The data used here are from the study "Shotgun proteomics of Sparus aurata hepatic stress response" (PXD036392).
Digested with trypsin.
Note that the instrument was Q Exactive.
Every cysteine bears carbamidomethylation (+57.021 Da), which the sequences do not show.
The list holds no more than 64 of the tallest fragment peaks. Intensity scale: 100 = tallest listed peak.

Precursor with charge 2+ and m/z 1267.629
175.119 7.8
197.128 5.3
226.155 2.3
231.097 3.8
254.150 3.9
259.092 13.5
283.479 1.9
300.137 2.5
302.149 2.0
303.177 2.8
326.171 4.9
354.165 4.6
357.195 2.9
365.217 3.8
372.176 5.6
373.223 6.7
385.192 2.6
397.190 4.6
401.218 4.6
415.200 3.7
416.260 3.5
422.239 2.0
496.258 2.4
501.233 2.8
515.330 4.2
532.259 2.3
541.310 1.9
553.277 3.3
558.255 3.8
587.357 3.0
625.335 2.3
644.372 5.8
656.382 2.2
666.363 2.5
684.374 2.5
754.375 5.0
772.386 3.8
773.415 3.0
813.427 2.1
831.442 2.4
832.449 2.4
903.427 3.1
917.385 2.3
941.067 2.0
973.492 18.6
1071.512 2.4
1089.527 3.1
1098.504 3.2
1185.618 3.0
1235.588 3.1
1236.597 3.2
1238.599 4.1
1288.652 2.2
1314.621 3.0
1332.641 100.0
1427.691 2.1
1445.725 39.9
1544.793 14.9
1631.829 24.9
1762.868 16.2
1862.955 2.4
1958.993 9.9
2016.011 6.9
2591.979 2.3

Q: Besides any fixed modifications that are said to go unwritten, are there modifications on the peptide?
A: No, none.

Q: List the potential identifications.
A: EEIFGPVMSVLPFDAEEEVIQR
Confidence: very strong

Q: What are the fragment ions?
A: {"175.119": "y1", "197.128": "int PV", "231.097": "a2", "254.150": "int GPV", "259.092": "b2", "302.149": "int FGP", "303.177": "y2", "354.165": "b3-H2O", "372.176": "b3", "385.192": "int GPVM", "401.218": "int FGPV", "415.200": "int PVMS", "416.260": "y3", "501.233": "b4-H2O", "515.330": "y4", "558.255": "b5-H2O", "644.372": "y5", "754.375": "b7-H2O", "772.386": "b7", "773.415": "y6", "903.427": "b8", "973.492": "y8", "1071.512": "b10-H2O", "1089.527": "b10", "1235.588": "y10", "1236.597": "y10 13C", "1314.621": "y11-H2O", "1332.641": "y11", "1445.725": "y12", "1544.793": "y13", "1631.829": "y14", "1762.868": "y15", "1958.993": "y17", "2016.011": "y18"}

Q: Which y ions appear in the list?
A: y1, y2, y3, y4, y5, y6, y8, y10, y11, y12, y13, y14, y15, y17 and y18.